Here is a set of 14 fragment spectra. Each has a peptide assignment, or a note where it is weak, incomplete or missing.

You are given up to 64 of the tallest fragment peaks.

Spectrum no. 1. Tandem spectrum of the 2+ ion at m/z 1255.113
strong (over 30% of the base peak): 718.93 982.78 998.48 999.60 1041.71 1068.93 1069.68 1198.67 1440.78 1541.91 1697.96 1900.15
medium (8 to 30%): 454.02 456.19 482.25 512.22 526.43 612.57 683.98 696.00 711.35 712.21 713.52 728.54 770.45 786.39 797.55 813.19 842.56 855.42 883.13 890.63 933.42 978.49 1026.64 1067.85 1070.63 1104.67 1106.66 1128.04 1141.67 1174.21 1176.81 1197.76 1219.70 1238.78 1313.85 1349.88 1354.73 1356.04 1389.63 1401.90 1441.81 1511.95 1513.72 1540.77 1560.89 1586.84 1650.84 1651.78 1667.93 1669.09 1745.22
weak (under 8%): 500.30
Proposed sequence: AVEEGELLQDAVGEAWSLGSSEPK[Label:13C(6)15N(2)] (confidence 90%)
Formula: C102[13C]6H169N25[15N]2O41 | Organism: Mus musculus
Matched peaks: 612.57 -> y6 | 713.52 -> y14^2+ | 728.54 -> b7 | 998.48 -> y9 | 999.60 -> y9 iso1 | 1069.68 -> y10 | 1070.63 -> y10 iso1 | 1198.67 -> y11 | 1219.70 -> y23^2+ | 1354.73 -> y13 | 1440.78 -> b14 | 1441.81 -> b14 iso1 | 1511.95 -> b15 | 1540.77 -> y15 | 1650.84 -> y16-H2O | 1651.78 -> y16-NH3 | 1697.96 -> b16

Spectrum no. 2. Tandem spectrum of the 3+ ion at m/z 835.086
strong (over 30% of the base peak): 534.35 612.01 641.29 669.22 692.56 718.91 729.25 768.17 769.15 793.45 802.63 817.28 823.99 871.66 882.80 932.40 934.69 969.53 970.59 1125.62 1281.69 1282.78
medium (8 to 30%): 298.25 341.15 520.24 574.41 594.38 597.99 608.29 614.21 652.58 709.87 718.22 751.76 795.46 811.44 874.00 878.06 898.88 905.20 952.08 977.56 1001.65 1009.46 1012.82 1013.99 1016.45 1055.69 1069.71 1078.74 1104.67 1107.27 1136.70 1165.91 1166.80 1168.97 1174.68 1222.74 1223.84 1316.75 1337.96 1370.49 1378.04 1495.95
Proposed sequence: TAR[Label:13C(6)15N(4)]DEEIELVDPGVSSPEAEALR[Label:13C(6)15N(4)] (confidence 90%)
Formula: C92[13C]12H171N21[15N]8O41 | Organism: Mus musculus
Matched peaks: 298.25 -> y2 | 534.35 -> b9^2+ | 612.01 -> y12^2+ | 641.29 -> b11^2+ | 669.22 -> y13^2+ | 768.17 -> b14^2+ | 795.46 -> y7 | 802.63 -> b15-H2O^2+ | 811.44 -> b15^2+ | 952.08 -> y18-H2O^2+ | 969.53 -> y9 | 1125.62 -> y11 | 1222.74 -> y12 | 1281.69 -> b11

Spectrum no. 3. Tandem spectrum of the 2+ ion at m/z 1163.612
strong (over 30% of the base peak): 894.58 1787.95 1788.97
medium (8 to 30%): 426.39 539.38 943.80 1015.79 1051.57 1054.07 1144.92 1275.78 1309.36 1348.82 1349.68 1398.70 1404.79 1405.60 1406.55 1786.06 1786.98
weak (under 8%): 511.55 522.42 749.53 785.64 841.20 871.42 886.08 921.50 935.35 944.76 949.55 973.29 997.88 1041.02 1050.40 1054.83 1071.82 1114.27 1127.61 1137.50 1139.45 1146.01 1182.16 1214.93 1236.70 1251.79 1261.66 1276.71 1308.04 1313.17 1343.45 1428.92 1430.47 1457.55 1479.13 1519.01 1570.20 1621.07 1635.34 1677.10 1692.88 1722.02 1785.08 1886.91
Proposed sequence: IINVVPGDSGVYSFEVQNPVGK[Label:13C(6)15N(2)] (confidence 90%)
Formula: C99[13C]6H164N24[15N]2O33 | Organism: Mus musculus
Matched peaks: 511.55 -> a5 | 539.38 -> b5 | 749.53 -> y7 | 894.58 -> y17^2+ | 943.80 -> y18^2+ | 1051.57 -> b11 | 1275.78 -> y11 | 1276.71 -> y11 iso1 | 1787.95 -> y17 | 1788.97 -> y17 iso1 | 1886.91 -> y18

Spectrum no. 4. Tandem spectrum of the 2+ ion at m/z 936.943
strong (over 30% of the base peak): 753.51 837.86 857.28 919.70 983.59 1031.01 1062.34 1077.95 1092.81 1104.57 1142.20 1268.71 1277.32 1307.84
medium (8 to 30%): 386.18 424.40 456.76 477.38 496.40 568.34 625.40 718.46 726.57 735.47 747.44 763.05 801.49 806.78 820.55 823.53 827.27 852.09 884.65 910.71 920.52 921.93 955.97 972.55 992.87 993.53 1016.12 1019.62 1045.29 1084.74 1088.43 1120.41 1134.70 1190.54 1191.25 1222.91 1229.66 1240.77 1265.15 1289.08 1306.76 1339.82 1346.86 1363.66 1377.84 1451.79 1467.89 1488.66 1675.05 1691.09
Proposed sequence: DDGVFVQEVMQNSPAAR[Label:13C(6)15N(4)] (confidence 80%)
Matched peaks: 424.40 -> y4 | 625.40 -> y6 | 753.51 -> y7 | 884.65 -> y8 | 972.55 -> b9-NH3 | 983.59 -> y9 | 1120.41 -> b10 | 1240.77 -> y11 | 1339.82 -> y12

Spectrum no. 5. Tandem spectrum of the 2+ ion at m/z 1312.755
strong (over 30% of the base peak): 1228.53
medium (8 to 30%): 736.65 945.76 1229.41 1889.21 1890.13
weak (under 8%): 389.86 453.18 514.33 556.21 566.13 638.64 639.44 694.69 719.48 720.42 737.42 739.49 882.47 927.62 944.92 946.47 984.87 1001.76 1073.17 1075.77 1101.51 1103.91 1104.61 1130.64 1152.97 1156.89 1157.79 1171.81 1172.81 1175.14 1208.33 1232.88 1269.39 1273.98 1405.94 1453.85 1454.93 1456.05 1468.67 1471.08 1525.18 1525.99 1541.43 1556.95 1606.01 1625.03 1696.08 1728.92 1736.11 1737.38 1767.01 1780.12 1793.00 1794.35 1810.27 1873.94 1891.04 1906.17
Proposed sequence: AVPPEEIPPAVAPSIPLLLPLPEEK[Label:13C(6)15N(2)] (confidence 85%)
Formula: C118[13C]6H202N24[15N]2O35 | Organism: Mus musculus
Matched peaks: 720.42 -> y6 | 736.65 -> b7 | 946.47 -> y8 | 1130.64 -> y21^2+ | 1171.81 -> b12 | 1172.81 -> b12 iso1 | 1606.01 -> y15-H2O | 1889.21 -> y18

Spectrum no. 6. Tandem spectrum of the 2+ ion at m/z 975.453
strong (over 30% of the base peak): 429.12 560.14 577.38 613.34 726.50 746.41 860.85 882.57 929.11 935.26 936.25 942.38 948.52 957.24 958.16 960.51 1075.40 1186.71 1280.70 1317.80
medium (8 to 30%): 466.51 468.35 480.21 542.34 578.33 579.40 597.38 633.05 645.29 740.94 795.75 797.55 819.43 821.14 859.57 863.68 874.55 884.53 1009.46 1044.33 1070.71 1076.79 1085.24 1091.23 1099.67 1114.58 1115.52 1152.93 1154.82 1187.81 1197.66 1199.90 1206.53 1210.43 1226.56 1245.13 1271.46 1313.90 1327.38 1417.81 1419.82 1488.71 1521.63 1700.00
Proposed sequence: TSDVETMSSQSALALDER[Label:13C(6)15N(4)] (confidence 99%)
Formula: C71[13C]6H130N18[15N]4O34S | Organism: Mus musculus
Matched peaks: 429.12 -> y3 | 542.34 -> y4 | 613.34 -> y5 | 726.50 -> y6 | 746.41 -> b7-H2O | 797.55 -> y7 | 884.53 -> y8 | 1099.67 -> y10 | 1186.71 -> y11 | 1187.81 -> y11 iso1 | 1206.53 -> b12-H2O | 1317.80 -> y12 | 1521.63 -> b15

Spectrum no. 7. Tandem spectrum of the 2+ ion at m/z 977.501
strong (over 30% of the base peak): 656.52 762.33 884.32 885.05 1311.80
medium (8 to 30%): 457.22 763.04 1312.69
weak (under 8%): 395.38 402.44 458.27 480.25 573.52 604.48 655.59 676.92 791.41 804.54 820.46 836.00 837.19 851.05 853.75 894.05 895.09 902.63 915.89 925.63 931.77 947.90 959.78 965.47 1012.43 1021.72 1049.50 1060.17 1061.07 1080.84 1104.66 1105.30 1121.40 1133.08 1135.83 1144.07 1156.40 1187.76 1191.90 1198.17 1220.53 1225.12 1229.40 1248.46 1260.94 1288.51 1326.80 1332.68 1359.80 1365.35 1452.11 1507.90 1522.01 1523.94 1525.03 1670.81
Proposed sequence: SVPFPDPPLAEISFSNAR[Label:13C(6)15N(4)] (confidence 99%)
Formula: C83[13C]6H134N18[15N]4O27 | Organism: Mus musculus
Matched peaks: 457.22 -> y4 | 458.27 -> y4 iso1 | 604.48 -> y5 | 656.52 -> y12^2+ | 762.33 -> y14^2+ | 804.54 -> y7 | 836.00 -> y15^2+ | 884.32 -> y16^2+ | 1021.72 -> b10 | 1311.80 -> y12 | 1312.69 -> y12 iso1 | 1332.68 -> b13-H2O | 1523.94 -> y14 | 1525.03 -> y14 iso1

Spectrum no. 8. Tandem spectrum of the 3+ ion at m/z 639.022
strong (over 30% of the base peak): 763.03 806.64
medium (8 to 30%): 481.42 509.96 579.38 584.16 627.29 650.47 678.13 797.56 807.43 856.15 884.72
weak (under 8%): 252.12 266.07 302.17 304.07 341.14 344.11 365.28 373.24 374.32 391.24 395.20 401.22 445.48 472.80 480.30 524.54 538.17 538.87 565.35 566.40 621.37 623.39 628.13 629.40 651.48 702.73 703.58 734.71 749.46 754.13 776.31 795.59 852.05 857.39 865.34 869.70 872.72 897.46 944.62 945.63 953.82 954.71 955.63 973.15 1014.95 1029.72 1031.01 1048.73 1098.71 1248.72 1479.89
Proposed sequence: FGVSGIK[Label:13C(6)15N(2)]AEGPDVAVDLPK[Label:13C(6)15N(2)] (confidence 99%)
Formula: C74[13C]12H139N17[15N]4O27 | Organism: Mus musculus
Matched peaks: 304.07 -> b3 | 365.28 -> y3 | 391.24 -> b4 | 480.30 -> y4 | 481.42 -> y9^2+ | 509.96 -> y10^2+ | 538.17 -> y16^3+ | 579.38 -> y5 | 584.16 -> b12^2+ | 650.47 -> y6 | 651.48 -> y6 iso1 | 678.13 -> y13^2+ | 734.71 -> y14^2+ | 749.46 -> y7 | 754.13 -> y15-H2O^2+ | 763.03 -> y15^2+ | 797.56 -> y16-H2O^2+ | 806.64 -> y16^2+ | 856.15 -> y17^2+ | 884.72 -> y18^2+ | 897.46 -> b9 | 944.62 -> y9-NH3 | 954.71 -> b10 | 955.63 -> b10 iso1

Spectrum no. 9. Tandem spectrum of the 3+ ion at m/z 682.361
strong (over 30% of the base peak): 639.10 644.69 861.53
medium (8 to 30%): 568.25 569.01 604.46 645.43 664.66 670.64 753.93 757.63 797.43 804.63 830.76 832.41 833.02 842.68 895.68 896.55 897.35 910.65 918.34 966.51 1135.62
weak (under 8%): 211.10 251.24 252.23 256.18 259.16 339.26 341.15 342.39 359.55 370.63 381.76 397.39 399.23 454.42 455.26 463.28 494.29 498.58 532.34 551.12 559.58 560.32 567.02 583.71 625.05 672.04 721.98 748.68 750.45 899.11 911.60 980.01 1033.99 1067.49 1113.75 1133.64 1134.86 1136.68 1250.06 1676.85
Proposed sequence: IPLSQEEIPLQGHAFEAR[Label:13C(6)15N(4)] (confidence 99%)
Formula: C85[13C]6H143N21[15N]4O28 | Organism: Mus musculus
Matched peaks: 211.10 -> b2 | 256.18 -> y2 | 370.63 -> y6^2+ | 463.28 -> y8^2+ | 532.34 -> y4 | 568.25 -> y10^2+ | 639.10 -> y17-H2O^3+ or y17-NH3^3+ | 644.69 -> b12-H2O^2+ or y17^3+ | 721.98 -> b13^2+ | 753.93 -> y13^2+ | 757.63 -> b14^2+ | 797.43 -> y7 or b7 | 830.76 -> b15^2+ | 861.53 -> y15^2+ | 895.68 -> b16^2+ | 910.65 -> b8 | 911.60 -> b8 iso1 | 918.34 -> y16^2+ | 966.51 -> y17^2+ | 1135.62 -> y10 | 1136.68 -> y10 iso1

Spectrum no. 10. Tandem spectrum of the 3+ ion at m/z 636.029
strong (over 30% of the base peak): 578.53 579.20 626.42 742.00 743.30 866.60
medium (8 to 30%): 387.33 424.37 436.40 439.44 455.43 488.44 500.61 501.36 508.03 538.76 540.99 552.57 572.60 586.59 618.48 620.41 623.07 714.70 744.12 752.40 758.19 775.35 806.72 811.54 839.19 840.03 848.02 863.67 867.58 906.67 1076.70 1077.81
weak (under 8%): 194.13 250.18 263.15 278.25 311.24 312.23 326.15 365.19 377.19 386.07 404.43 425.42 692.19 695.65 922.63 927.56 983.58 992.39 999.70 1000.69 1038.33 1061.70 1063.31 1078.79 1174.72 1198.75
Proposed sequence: GDLK[Label:13C(6)15N(2)]GSGLGLHGAVPDIGVK[Label:13C(6)15N(2)] (confidence 98%)
Formula: C71[13C]12H140N20[15N]4O26 | Organism: Mus musculus
Matched peaks: 311.24 -> y3 | 312.23 -> b7^2+ | 424.37 -> y4 | 425.42 -> y4 iso1 | 586.59 -> b13^2+ | 618.48 -> y6-H2O | 714.70 -> y15^2+ | 742.00 -> b16^2+ | 743.30 -> y16^2+ | 775.35 -> b9-H2O | 806.72 -> y8 | 863.67 -> y9 | 906.67 -> b10 | 983.58 -> y10-NH3 | 1000.69 -> y10

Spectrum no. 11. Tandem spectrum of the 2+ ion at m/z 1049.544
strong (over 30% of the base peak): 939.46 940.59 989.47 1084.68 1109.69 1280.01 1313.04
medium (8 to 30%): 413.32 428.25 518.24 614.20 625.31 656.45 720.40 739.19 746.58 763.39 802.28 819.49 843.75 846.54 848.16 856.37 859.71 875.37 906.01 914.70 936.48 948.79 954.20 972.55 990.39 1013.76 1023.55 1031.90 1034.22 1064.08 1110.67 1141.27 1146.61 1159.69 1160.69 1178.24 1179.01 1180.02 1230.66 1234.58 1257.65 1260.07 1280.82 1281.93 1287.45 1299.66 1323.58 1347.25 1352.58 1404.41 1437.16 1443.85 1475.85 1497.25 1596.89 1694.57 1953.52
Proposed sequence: VLAENEYGIGLPAETAESVK[Label:13C(6)15N(2)] (confidence 75%)
Matched peaks: 413.32 -> b4 | 656.45 -> b6 | 802.28 -> b7-NH3 | 819.49 -> b7 | 843.75 -> y16^2+ | 939.46 -> y9 | 940.59 -> y9 iso1 | 972.55 -> b9-NH3 | 989.47 -> b9 | 990.39 -> b9 iso1 | 1109.69 -> y11 | 1110.67 -> y11 iso1 | 1159.69 -> b11 | 1280.01 -> y13 | 1280.82 -> y13 iso1

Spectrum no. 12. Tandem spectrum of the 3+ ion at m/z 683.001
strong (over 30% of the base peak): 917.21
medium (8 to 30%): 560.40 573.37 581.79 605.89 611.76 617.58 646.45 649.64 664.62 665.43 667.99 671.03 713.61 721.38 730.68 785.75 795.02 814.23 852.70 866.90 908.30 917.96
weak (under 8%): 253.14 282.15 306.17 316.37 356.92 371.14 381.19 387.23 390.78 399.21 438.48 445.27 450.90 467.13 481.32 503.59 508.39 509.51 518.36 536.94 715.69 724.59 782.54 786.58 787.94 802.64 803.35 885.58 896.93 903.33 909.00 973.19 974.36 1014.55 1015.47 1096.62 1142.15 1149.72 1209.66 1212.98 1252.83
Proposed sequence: TLEDEAK[Label:13C(6)15N(2)]THEAQIQEMR[Label:13C(6)15N(4)] (confidence 99%)
Formula: C71[13C]12H137N19[15N]6O32S | Organism: Mus musculus
Matched peaks: 445.27 -> y3 | 573.37 -> y4 | 581.79 -> b10^2+ | 611.76 -> y15^3+ | 617.58 -> b11^2+ | 649.64 -> y16^3+ | 721.38 -> y12-H2O^2+ | 730.68 -> y12^2+ | 795.02 -> y13^2+ | 814.23 -> y6 | 852.70 -> y14^2+ | 866.90 -> b15^2+ | 885.58 -> y7 | 917.21 -> y15^2+ | 1014.55 -> y8 | 1015.47 -> b9-H2O

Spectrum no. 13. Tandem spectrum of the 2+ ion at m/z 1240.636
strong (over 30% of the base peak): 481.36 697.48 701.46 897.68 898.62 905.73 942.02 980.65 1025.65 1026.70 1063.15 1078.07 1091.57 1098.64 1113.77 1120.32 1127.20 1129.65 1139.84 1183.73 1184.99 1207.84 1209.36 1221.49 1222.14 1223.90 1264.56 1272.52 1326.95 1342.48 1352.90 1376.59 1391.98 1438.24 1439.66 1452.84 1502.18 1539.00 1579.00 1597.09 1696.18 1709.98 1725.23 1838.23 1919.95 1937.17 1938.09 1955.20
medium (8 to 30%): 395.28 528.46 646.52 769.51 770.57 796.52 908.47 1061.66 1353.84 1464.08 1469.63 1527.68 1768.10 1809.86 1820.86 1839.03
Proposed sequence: VEESVVNQGWITLQEAGINLDR[Label:13C(6)15N(4)] (confidence 55%)
Matched peaks: 395.28 -> y3-H2O | 697.48 -> y6 | 897.68 -> y8 | 1025.65 -> y9 | 1352.90 -> y12 | 1353.84 -> y12 iso1 | 1539.00 -> y13 | 1838.23 -> y16 | 1937.17 -> y17 | 1938.09 -> y17 iso1

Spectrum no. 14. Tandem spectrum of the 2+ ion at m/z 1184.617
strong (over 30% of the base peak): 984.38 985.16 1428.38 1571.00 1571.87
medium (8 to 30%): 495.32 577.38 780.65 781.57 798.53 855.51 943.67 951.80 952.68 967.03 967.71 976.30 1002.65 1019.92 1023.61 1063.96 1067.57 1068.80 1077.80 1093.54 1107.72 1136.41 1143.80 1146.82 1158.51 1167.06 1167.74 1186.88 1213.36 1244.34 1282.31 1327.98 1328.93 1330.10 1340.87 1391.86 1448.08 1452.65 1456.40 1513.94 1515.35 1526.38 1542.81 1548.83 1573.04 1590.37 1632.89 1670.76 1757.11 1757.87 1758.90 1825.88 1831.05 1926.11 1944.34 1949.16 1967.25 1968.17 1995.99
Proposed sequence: VSGSAPISVGWFLDGNEIISSPK[Label:13C(6)15N(2)] (confidence 90%)
Formula: C101[13C]6H166N24[15N]2O34 | Organism: Mus musculus
Matched peaks: 780.65 -> b9-H2O | 781.57 -> y7 | 798.53 -> b9 | 855.51 -> b10 | 952.68 -> y9 | 984.38 -> y18^2+ | 1019.92 -> y19^2+ | 1023.61 -> b11-H2O | 1067.57 -> y10 | 1327.98 -> y12 | 1513.94 -> y13 | 1571.00 -> y14 | 1571.87 -> y14 iso1 | 1757.11 -> y16 | 1926.11 -> b19-NH3 | 1949.16 -> y18-H2O | 1967.25 -> y18

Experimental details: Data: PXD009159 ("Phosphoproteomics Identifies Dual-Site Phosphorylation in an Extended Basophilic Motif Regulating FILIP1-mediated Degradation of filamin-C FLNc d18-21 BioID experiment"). Source organism: Mus musculus. Triple SILAC C2 myotubes with electrical pulse stimulation for 4 h, 50 µM biotin for 24 h, lysates mixed 1:1:1, streptavidin bead capture, on-bead trypsin digestion, nano-RPLC C18 on LTQ Orbitrap Elite with CID. Recorded for this sample: strain: C2; material: myotubes; treatment: electrical pulse stimulation 4 h; time: differentiation day 4; extract: streptavidin pull-down of biotinylated proteins; mixed conditions: BirA* control, BirA*-FLNc d18-21 with biotin, BirA*-FLNc d18-21 without biotin. Protease for the digest: trypsin. The instrument in this experiment was LTQ Orbitrap Elite. The fragment scans are low resolution (about ±0.5 m/z).